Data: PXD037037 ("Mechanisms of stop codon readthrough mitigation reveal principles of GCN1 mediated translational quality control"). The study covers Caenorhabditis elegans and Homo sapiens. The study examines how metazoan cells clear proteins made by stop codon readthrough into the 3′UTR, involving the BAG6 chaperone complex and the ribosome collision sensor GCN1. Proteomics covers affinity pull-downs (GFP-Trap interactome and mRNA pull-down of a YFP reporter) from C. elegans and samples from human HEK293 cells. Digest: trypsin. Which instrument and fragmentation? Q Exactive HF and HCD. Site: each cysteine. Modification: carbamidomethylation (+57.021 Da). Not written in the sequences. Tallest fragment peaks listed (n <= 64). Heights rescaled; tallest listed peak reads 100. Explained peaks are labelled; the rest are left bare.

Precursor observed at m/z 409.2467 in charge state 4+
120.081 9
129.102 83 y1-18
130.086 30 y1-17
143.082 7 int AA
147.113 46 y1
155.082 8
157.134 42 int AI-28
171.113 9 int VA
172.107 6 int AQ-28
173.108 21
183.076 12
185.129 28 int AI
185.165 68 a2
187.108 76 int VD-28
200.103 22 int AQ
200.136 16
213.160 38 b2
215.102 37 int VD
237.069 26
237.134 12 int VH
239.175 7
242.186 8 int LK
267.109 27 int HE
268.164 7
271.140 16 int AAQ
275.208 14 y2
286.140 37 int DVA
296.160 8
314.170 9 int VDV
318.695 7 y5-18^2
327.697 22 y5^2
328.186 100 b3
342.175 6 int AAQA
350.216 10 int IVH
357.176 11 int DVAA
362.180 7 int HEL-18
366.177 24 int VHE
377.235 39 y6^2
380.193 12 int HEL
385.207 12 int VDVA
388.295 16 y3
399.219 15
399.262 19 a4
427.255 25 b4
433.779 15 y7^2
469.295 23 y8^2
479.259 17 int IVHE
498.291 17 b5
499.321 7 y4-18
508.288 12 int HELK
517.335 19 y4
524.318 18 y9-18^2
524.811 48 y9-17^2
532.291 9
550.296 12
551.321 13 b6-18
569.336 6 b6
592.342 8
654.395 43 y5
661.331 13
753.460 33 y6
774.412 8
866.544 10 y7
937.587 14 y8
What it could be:
  LVDVAAQAIVHELKK 0.99
Mods: none
Formula: C74H128N20O21
Theoretical neutral mass: 1632.9563 Da
Matched intensity: 87%
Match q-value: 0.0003
Protein: Mitochondrial proton/calcium exchanger protein (letm-1, Q9XVM0)
Position in protein: 452-466
Taxon: Caenorhabditis elegans
Observed mass: 1632.958 Da